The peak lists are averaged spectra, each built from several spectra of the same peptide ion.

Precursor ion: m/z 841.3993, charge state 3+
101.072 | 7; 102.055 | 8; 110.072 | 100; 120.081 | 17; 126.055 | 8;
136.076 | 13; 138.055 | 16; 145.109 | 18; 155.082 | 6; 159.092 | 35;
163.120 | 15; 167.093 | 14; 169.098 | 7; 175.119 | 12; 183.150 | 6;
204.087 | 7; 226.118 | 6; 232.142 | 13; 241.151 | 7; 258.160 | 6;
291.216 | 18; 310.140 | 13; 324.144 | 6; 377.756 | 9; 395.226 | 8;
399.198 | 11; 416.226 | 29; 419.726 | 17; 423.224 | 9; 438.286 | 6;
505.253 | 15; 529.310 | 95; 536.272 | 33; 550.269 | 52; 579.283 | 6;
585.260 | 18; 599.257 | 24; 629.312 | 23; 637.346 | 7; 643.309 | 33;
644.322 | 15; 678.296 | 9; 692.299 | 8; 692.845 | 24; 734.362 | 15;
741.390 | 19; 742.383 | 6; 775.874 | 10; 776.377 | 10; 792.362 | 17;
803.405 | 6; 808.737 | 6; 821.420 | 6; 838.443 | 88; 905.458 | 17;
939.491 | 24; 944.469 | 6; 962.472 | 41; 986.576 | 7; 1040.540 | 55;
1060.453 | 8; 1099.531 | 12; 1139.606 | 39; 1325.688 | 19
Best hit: (itraq4)-SFGS(ph)GTELGHWVTTPPDIPGSR
How sure: tentative, 55%
Could also be: (itraq4)-SFGSGT(ph)ELGHWVTTPPDIPGSR, doubtful, 30%; (itraq4)-S(ph)FGSGTELGHWVTTPPDIPGSR, doubtful, 10%
Protein: Mitochondrial outer membrane protein SLC25A46 (Slc25a46, Q9CQS4)
Position in protein: 32-53
Taxon: Mus musculus
Ions assigned (best match):
175.119  y1
416.226  y4
529.310  y5
741.390  y7
838.443  y8
419.726  y8 2+
939.491  y9
1040.540  y10
1139.606  y11
1325.688  y12
232.142  b1
1060.453  b9
599.257  b10 2+
692.299  b11 2+
792.362  b13 2+
399.198  y4-NH3
821.420  y8-NH3
505.253  b4-H3PO4
905.458  b8-H3PO4
962.472  b9-H3PO4
1099.531  b10-H3PO4
550.269  b10-H3PO4 2+
643.309  b11-H3PO4 2+
692.845  b12-H3PO4 2+
808.737  prec-H3PO4 3+
155.082  PG internal
310.140  PPD internal
324.144  HW internal
423.224  PPDI internal
102.055  immonium E
110.072  immonium H
120.081  immonium F
159.092  immonium W
145.109  cleaved tag
742.383  y7 isotope

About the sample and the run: Derived from Mus musculus. Method used for fragmentation: HCD.